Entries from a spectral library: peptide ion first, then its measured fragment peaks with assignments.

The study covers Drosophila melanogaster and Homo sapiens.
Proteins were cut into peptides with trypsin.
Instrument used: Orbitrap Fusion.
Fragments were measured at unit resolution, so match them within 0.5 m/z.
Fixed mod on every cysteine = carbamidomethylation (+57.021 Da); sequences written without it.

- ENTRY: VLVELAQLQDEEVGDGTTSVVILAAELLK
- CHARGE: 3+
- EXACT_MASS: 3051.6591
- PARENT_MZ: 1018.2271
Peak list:
128.96   34 [y1-H2O]
147.02   31 [y1]
213.11   44 [b2]
312.25   31
342.12   32
353.06   36
359.13   30
373.09   23 [y3]
397.19   20
413.03   39
441.06   35 [b4]
442.29   25
452.15   23
454.97   21
485.89   26
501.99   19
526.20   37
554.25   74 [b5]
573.09   38 [y5]
580.43   25
619.23   49
623.71   27
625.29   34 [b6]
644.17   50 [y6]
645.28   21 [y6 iso1]
666.20   23
726.34   29
732.04   25
736.28   24 [b7-NH3]
741.32   32
753.29   49 [b7]
757.33   38 [y7]
758.45   24
765.21   20 [y15^2+]
780.41   20
785.08   28
790.32   26
815.07   27
837.01   19
866.34   37 [b8]
867.26   24 [b8 iso1]
870.39   48 [y8]
871.35   28 [y8 iso1]
872.42   20
890.21   21
895.31   21
896.19   21
914.22   25
918.56   24
926.77   20
942.50   79
968.34   19
969.45   100 [y9]
970.43   63 [y9 iso1]
996.60   22
1000.34   23
1007.33   26
1009.33   29
1068.87   25
1155.67   23 [y11]
1163.24   31
1218.87   22
1238.18   20
1257.62   30
$$$$
Confidence: high

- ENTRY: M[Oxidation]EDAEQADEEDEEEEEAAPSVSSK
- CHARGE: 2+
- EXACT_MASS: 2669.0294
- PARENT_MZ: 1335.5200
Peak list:
129.11   3 [y1-H2O]
201.11   1
234.18   2 [y2]
259.02   1 [b2-H2O]
259.99   2 [b2-NH3]
277.03   6 [b2]
311.10   2
321.15   17 [y3]
322.16   4
328.06   2
329.00   2
371.15   3
374.10   5 [b3-H2O]
392.09   11 [b3]
394.43   1
399.06   2
420.19   6 [y4]
422.08   2
440.06   3
444.11   3
444.94   2
458.04   5
463.10   12 [b4]
464.07   2 [b4 iso1]
498.16   2
507.26   6 [y5]
508.19   2 [y5 iso1]
512.18   2
528.15   2
555.15   2
564.18   4 [a5]
573.88   4
575.10   2
586.16   3 [y6-H2O]
587.31   2
592.10   6 [b5]
593.02   2 [b5 iso1]
604.26   100 [y6]
605.17   24 [y6 iso1]
606.18   4
675.24   23 [y7]
676.18   9 [y7 iso1]
677.17   2
684.10   1
685.02   2
702.02   2
720.07   7 [b6]
727.26   2
746.29   12 [y8]
747.33   4 [y8 iso1]
761.27   2
773.29   1
791.06   5
800.10   3
842.33   3
843.28   2
875.28   8 [y9]
876.28   1 [y9 iso1]
906.23   5 [b8]
1004.41   5 [y10]
1017.21   1
1035.29   2 [b9]
1133.44   3 [y11]
1134.43   2 [y11 iso1]
$$$$
Confidence: high